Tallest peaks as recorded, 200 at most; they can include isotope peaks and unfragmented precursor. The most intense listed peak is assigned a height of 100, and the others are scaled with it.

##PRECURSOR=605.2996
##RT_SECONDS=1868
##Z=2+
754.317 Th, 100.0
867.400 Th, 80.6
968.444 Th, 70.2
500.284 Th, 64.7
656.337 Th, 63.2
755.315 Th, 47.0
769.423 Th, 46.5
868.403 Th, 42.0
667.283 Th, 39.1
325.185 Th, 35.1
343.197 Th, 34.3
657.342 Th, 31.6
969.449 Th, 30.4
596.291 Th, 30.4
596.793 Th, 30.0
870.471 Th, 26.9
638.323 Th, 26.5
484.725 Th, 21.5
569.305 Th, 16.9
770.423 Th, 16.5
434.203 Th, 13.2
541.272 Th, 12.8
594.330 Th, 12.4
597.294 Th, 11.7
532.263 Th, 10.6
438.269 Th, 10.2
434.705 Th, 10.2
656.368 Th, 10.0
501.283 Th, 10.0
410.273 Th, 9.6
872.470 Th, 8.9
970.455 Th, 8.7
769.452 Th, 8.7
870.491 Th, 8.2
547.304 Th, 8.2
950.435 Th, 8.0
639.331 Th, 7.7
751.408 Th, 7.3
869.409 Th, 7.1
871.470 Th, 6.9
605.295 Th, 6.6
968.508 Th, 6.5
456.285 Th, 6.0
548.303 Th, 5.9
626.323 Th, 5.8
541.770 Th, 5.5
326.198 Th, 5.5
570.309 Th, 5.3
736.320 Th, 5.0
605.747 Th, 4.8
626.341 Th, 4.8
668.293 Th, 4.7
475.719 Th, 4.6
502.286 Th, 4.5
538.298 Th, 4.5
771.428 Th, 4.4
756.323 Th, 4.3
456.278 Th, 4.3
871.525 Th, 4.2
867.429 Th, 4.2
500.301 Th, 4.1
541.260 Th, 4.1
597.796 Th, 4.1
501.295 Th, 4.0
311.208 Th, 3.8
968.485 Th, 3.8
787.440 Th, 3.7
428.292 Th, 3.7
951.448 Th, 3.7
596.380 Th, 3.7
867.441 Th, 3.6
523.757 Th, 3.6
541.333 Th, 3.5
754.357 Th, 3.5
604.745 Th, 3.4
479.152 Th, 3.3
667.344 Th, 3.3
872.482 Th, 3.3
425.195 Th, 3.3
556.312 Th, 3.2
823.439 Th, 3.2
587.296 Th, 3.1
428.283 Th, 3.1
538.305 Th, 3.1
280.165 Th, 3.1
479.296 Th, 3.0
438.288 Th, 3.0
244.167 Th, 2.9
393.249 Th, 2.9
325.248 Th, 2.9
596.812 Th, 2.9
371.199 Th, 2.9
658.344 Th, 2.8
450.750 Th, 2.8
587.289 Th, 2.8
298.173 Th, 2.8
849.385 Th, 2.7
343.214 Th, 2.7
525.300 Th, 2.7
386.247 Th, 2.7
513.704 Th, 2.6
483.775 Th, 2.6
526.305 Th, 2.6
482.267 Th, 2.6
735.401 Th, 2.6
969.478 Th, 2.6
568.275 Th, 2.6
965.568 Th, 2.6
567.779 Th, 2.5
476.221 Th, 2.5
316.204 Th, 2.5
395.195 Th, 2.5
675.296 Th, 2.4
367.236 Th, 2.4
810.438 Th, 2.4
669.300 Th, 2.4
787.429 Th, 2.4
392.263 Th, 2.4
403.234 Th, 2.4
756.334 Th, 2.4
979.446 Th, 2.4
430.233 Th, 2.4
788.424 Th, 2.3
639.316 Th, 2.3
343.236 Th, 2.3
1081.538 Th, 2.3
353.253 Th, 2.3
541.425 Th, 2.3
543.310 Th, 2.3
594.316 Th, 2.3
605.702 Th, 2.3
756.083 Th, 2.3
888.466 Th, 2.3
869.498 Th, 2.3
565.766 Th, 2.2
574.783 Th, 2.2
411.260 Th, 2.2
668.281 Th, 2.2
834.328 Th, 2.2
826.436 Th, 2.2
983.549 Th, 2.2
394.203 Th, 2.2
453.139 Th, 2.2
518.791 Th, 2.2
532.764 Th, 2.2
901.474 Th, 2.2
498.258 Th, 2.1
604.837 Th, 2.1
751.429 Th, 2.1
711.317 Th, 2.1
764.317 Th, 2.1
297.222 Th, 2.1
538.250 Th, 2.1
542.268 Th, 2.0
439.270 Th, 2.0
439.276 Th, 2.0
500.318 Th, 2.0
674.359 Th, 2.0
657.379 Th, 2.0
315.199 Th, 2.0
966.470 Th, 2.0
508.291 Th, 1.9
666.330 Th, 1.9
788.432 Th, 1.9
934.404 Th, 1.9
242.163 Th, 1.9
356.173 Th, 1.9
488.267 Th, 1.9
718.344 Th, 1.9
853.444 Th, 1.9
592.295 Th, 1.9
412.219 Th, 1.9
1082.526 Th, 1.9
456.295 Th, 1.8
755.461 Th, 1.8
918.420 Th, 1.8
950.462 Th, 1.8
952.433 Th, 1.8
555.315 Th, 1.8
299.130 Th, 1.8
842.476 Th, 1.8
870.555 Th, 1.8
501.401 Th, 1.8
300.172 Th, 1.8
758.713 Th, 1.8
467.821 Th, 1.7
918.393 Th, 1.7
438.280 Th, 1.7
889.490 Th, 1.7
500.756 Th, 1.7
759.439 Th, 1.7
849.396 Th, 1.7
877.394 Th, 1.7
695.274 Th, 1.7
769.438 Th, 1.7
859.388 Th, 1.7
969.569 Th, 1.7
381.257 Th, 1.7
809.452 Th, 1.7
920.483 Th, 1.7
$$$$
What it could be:
1) GALTLSS[Phospho]PEVR (prob. 0.99)
Modified residues: phosphorylation on S7; Elemental formula: C48H85N14O20P; Calculated monoisotopic mass: 1208.5802 Da; Error: +3.7 ppm; Intensity explained: 68%; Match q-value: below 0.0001; Protein match: Exosome complex exonuclease RRP44 (DIS3, Q9Y2L1); Residues: 628-638; Neutral mass: 1208.585 Da; Residues the ladder does not order: G1-A2, E9-R11
Labelled peaks: b4-18 (325.19), b4 (343.20), y3 (403.23), y7-18(2+) (425.20), y7(2+) (434.20), y7(2+)+i (434.71), b5-18 (438.27), b5-18+i (439.27), b5 (456.28), y8-18(2+) (475.72), y8-18(2+)+i (476.22), y4-18 (482.27), y8(2+) (484.73), y4 (500.28), b6-18 (525.30), y9-18(2+) (532.26), y9-18(2+)+i (532.76), y9(2+) (541.27), y9(2+)+i (541.77), y9(2+)+2i (542.27), b6 (543.31), precursor-98(2+) (556.31), y10-18(2+) (567.78), y10-17(2+) (568.28), y5-98 (569.31), y5-98+i (570.31), precursor-18(2+) (596.29), precursor-18(2+)+i (596.79), precursor-18(2+)+2i (597.29), precursor-18(2+)+3i (597.80), precursor(2+) (605.30), y6-98 (656.34), y6-98+i (657.34), y6-98+2i (658.34), y5 (667.28), y5+i (668.28), y5+i (668.29), y5+2i (669.30), y6 (754.32), y6+i (755.32), y6+2i (756.32), y7-98 (769.42), y7-98+i (770.42), y7-98+2i (771.43), y7-18 (849.39), y7 (867.40), y7+i (868.40), y7+2i (869.41), y8-98 (870.47), y8-98+i (871.47), b9-18 (918.39), y8-18 (950.44), y8 (968.44), y8+i (969.45), y8+2i (970.46), y9-98 (983.55), y9 (1081.54)

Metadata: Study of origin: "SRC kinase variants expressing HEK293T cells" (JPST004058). Sampled organism(s): Homo sapiens. Lysate digested with EasyPep Mini kit; phosphopeptides enriched with High-Select TiO2 kit; LC-MS/MS. Conditions of this sample: strain: HEK293T; material: cell lysate; extract: TiO2 phosphopeptide enrichment. Digestion of the proteins employed trypsin.